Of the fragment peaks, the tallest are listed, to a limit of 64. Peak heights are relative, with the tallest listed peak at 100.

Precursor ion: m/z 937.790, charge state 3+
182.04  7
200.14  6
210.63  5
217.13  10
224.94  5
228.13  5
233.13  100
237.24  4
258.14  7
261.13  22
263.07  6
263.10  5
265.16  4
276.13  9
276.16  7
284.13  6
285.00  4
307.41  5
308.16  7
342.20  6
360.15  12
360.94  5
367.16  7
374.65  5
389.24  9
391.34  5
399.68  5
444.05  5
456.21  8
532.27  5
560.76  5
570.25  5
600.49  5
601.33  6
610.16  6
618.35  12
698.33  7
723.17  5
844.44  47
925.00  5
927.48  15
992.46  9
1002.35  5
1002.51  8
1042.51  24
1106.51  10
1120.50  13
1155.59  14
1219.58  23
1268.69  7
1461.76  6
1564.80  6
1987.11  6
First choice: M[Oxidation]LPFDNKNEFQVIIDM[Oxidation]PEGTALEK [very likely]
Share of listed intensity explained: 65%
Backbone bonds with an ion: 7 of 23
Protein match: AcrB/AcrD/AcrF family protein (CT2047, Q8KAV4)
Protein's organism: Chlorobaculum tepidum
Observed mass: 2810.348 Da
Assigned peaks:
200.14,internal-QV-CO
228.13,internal-QV
233.13,a2
258.14,y2-H2O
261.13,b2
263.07,internal-DM[Oxidation]
263.10,internal-FD
276.13,internal-FQ
276.16,y2
284.13,internal-PEG
342.20,internal-IID
360.15,internal-PFD
389.24,y3
456.21,internal-PEGTA
618.35,y6
844.44,y8
927.48,y9-CH4SO
1042.51,y10-CH4SO
1106.51,y10
1155.59,y11-CH4SO
1219.58,y11

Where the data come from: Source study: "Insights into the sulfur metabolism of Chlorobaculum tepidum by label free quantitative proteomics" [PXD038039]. The sample originates from Chlorobaculum tepidum TLS. Conditions of this sample: material: whole cell lysate; time: 40 hours post incubation. Proteins were digested with trypsin. Frag. method: HCD.